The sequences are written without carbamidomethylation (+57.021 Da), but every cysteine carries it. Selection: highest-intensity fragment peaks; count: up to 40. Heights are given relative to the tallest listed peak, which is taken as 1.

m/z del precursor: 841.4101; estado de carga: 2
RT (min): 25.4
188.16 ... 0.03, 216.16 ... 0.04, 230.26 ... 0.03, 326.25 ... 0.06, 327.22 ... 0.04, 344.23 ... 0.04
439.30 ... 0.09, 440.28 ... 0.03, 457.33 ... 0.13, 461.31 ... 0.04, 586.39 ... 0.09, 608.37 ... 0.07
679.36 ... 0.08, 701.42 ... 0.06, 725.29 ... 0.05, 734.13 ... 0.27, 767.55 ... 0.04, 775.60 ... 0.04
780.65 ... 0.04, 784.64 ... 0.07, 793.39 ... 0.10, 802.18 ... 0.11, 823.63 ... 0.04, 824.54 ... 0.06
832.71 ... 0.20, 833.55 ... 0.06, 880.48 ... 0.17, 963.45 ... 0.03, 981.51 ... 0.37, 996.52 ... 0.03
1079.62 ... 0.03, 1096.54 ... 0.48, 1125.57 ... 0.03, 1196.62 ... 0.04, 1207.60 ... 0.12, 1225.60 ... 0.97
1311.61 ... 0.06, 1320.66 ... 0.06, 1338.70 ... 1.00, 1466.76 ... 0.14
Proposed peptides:
  NTKLEDTSNAFNTAR (confidence 99%)
PTMs: none
Chemical formula: C69H112N22O27
Precursor mass error: -0.6 ppm
Intensity explained: 87%
Bonds covered: 11 of 14
Cleavage: one end was not made by the enzyme
Residues the ladder does not order: N12-R15
Assignments:
188.16,a2
216.16,b2
326.25,b3-H2O
344.23,b3
439.30,b4-H2O
457.33,b4
461.31,y4
586.39,b5
608.37,y5
679.36,y6
701.42,b6
734.13,y13²⁺
784.64,y14²⁺
793.39,y7
832.71,prec-H2O²⁺
880.48,y8
963.45,y9-H2O
981.51,y9
1079.62,y10-NH3
1096.54,y10
1207.60,y11-H2O
1225.60,y11
1320.66,y12-H2O
1338.70,y12
1466.76,y13

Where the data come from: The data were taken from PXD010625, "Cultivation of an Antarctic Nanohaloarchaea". Proteolytic enzyme: trypsin. Instrument used: Orbitrap Fusion Lumos. Fragments were measured at unit resolution, so match them within 0.5 m/z.